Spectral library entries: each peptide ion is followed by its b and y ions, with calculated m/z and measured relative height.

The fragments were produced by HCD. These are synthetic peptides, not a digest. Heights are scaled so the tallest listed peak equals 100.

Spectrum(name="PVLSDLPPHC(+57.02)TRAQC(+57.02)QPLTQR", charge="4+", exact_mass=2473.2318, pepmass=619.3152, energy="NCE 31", peakList=[(175.119,12,"y1"),(197.128,42,"b2"),(307.685,1,"y5(2+)"),(310.213,7,"b3"),(404.225,3,"y3"),(512.271,13,"b5"),(517.309,1,"y4"),(552.600,16,"y13(3+)"),(584.951,13,"y14(3+)"),(609.303,1,"b11(2+)"),(614.362,13,"y5"),(617.302,100,"y15(3+)"),(625.356,9,"b6"),(654.996,9,"y16(3+)"),(679.852,7,"y11(2+)"),(693.339,4,"y17(3+)"),(722.349,13,"y18(3+)"),(742.421,1,"y6"),(759.867,20,"y12(2+)"),(760.044,19,"y19(3+)"),(793.067,3,"y20(3+)"),(828.396,17,"y13(2+)"),(876.923,57,"y14(2+)"),(902.451,1,"y7"),(925.449,75,"y15(2+)"),(981.991,6,"y16(2+)"),(1039.505,7,"y17(2+)"),(1083.021,6,"y18(2+)")])

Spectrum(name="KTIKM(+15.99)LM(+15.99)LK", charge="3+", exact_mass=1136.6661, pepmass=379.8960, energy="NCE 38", peakList=[(147.113,100,"y1"),(230.150,9,"b2"),(260.197,50,"y2"),(343.234,59,"b3"),(366.228,18,"b6(2+)"),(398.227,9,"y6(2+)"),(407.232,36,"y3"),(471.329,14,"b4"),(520.316,32,"y4"),(667.352,9,"y5"),(731.448,73,"b6"),(795.447,9,"y6")])

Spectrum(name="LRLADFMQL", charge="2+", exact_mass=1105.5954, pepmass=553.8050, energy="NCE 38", peakList=[(132.102,23,"y1"),(260.160,4,"y2"),(270.192,5,"b2"),(383.277,2,"b3"),(454.314,4,"b4"),(488.258,11,"b8(2+)"),(569.341,100,"b5"),(716.409,80,"b6"),(847.449,28,"b7"),(975.508,8,"b8")])

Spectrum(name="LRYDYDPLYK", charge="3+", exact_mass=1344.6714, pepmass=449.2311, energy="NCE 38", peakList=[(147.113,20,"y1"),(260.660,13,"y4(2+)"),(270.192,13,"b2"),(274.645,4,"b4(2+)"),(310.176,45,"y2"),(423.260,14,"y3"),(433.256,5,"b3"),(520.313,27,"y4"),(548.283,100,"b4"),(635.340,1,"y5"),(711.346,10,"b5"),(826.373,11,"b6")])